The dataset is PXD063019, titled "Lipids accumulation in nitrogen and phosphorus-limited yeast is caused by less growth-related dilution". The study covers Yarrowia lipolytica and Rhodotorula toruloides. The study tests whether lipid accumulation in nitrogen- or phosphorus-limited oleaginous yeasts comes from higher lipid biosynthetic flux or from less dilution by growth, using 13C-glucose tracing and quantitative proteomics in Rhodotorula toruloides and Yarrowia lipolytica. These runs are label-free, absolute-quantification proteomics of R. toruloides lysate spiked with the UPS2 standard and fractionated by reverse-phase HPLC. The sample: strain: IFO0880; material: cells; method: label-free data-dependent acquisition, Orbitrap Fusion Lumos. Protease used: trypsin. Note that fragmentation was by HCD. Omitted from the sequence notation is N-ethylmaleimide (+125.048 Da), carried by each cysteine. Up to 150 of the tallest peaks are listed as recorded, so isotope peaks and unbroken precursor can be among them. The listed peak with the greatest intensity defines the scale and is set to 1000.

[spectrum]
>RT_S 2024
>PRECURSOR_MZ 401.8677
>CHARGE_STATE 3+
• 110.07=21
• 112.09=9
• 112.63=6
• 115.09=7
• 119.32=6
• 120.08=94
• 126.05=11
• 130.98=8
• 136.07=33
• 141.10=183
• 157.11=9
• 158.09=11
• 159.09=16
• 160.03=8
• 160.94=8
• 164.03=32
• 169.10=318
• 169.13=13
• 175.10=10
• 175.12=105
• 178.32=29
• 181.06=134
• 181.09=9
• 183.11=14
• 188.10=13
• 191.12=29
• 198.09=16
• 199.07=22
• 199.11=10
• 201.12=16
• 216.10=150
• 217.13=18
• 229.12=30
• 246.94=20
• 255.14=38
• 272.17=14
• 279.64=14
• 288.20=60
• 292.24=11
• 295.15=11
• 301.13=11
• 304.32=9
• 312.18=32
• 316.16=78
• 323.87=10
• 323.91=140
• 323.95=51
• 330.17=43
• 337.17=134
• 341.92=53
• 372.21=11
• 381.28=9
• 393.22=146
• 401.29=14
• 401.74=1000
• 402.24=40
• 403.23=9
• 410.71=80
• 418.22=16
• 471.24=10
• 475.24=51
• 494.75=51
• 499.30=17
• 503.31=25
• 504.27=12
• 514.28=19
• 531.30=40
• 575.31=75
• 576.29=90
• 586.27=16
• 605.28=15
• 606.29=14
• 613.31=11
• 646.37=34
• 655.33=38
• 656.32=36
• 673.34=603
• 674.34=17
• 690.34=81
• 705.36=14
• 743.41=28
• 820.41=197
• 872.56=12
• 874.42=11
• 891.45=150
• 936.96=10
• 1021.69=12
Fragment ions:
- immonium H, 110.07
- immonium R-NH3, 112.09
- immonium F, 120.08
- immonium Y, 136.07
- int(PA-CO), 141.10
- y1-H2O, 157.11
- y1-NH3, 158.09
- int(PA), 169.10
- y1, 175.12
- int(PT-H2O), 181.09
- a2, 188.10
- b2-H2O, 198.09
- b2-NH3, 199.07
- int(PT), 199.11
- b2, 216.10
- y4-H2O^2+, 279.64
- y2-NH3, 295.15
- int(YH), 301.13
- y2, 312.18
- int(PAF), 316.16
- y8^3+, 330.17
- y5^2+, 337.17
- y6^2+, 410.71
- y3, 475.24
- y8^2+, 494.75
- y4, 576.29
- y5-H2O, 655.33
- y5-NH3, 656.32
- y5, 673.34
- y5 13C, 674.34
- y6, 820.41
- y7, 891.45
Match: SQPAFPTYHR
Est. probability: 0.99
PTMs: none; Error: -1.6 ppm; Share of listed intensity explained: 51%; Measured neutral mass: 1202.581 Da; Stretches of unproven order: S1-Q2